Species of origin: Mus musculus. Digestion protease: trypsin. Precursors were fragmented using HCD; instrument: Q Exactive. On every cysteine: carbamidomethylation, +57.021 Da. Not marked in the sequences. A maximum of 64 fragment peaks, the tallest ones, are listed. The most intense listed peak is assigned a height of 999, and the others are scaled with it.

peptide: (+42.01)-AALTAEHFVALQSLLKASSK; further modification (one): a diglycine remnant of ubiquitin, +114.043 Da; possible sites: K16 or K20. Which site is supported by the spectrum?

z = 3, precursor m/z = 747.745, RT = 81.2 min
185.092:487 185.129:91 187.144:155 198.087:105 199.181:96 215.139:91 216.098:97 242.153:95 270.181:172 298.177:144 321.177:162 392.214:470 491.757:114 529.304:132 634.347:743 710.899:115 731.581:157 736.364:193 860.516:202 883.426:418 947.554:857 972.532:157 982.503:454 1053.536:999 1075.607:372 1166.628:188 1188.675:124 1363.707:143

Take y3 at 321.177 and y4 at 392.214: this evidence fits K16 and not K20. The modification is assigned to K16: (+42.01)-AALTAEHFVALQSLLK(+114.04)ASSK.

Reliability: very high
Labelled peaks: {"y3": 321.177, "y4": 392.214, "y5": 634.347, "y7": 860.516, "y8": 947.554, "y9": 1075.607, "y10": 1188.675, "y17 2+": 972.532, "b2": 185.092, "b3": 298.177, "b7": 736.364, "b8": 883.426, "b9": 982.503, "b9 2+": 491.757, "b10": 1053.536, "b11": 1166.628, "y9-H2O 2+": 529.304, "b13-H2O": 1363.707, "a3": 270.181, "AL internal": 185.129, "LT-CO internal": 187.144, "QS-H2O internal": 198.087, "LT internal": 215.139, "QS internal": 216.098}